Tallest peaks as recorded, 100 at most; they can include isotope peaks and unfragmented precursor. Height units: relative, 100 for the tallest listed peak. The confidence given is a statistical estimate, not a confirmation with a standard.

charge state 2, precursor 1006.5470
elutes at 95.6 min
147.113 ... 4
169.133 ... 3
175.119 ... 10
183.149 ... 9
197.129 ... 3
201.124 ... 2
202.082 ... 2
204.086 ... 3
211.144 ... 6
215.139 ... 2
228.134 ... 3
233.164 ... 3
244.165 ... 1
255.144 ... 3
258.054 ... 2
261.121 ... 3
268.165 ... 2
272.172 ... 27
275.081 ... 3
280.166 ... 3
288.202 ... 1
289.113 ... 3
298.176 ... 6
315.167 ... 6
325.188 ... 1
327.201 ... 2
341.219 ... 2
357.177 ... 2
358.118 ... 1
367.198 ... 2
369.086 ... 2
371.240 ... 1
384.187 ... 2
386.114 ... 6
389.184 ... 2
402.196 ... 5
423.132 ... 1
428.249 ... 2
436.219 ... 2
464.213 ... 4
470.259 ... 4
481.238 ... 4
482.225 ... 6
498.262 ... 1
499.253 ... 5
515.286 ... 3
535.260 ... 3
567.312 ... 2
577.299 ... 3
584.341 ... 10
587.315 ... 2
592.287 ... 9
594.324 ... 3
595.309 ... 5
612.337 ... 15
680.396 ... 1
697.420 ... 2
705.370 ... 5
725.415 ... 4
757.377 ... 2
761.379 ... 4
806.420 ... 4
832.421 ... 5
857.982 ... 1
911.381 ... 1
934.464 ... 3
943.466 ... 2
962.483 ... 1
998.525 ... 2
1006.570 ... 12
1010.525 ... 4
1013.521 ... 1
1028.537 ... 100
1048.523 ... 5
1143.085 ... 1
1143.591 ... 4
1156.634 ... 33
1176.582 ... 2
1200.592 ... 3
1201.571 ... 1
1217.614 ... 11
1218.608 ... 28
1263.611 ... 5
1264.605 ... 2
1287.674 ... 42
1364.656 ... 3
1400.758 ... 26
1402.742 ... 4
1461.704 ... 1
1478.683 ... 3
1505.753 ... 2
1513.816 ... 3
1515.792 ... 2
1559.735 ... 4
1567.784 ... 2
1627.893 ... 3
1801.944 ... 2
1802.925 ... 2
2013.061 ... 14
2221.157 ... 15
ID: PLSSNLLMKPVASSSVEPR, almost certain, 99%
Modifications: none; Elemental formula: C87H150N24O28S; Monoisotopic mass: 2011.0772 Da; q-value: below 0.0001; Measured neutral mass: 2011.079 Da; Stretches of unproven order: P1-L2, P10-V11, S15-E17
Ion assignments:
ion	m/z
y1	175.119
y2	272.172
y5	587.315
y7	761.379
y8	832.421
y10	1028.537
y11	1156.634
y12	1287.674
y13	1400.758
y15	1627.893
y17	1801.944
b2	211.144
b3	298.176
b5	499.253
b6	612.337
b7	725.415
y2-NH3	255.144
y3-NH3	384.187
y10-H2O	1010.525
b3-H2O	280.166
b4-H2O	367.198
b5-H2O	481.238
b5-NH3	482.225
b6-H2O	594.324
b6-NH3	595.309
a2	183.149
a6	584.341
a7	697.420
int(PV-CO)	169.133
int(PV)	197.129
int(LS)	201.124
int(SN)	202.082
int(NL)	228.134
int(PVA)	268.165
int(SSN)	289.113
int(SNL)	315.167
int(NLL)	341.219
int(LSSN)	402.196
int(SNLL)	428.249
Probable second peptide in the scan: LFDC(+57.02)NTSQNQTLGSC(+57.02)LR/2 at m/z 1007.45, with y2 288.202, y5 592.287, y6 705.370, y7 806.420, y9 1048.523, y10 1176.582, y11 1263.611, y12 1364.656

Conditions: Species: Schistosoma mansoni. The sample: material: male head; time: adult, 45 days after mouse infection; sex: male. Enzyme: trypsin.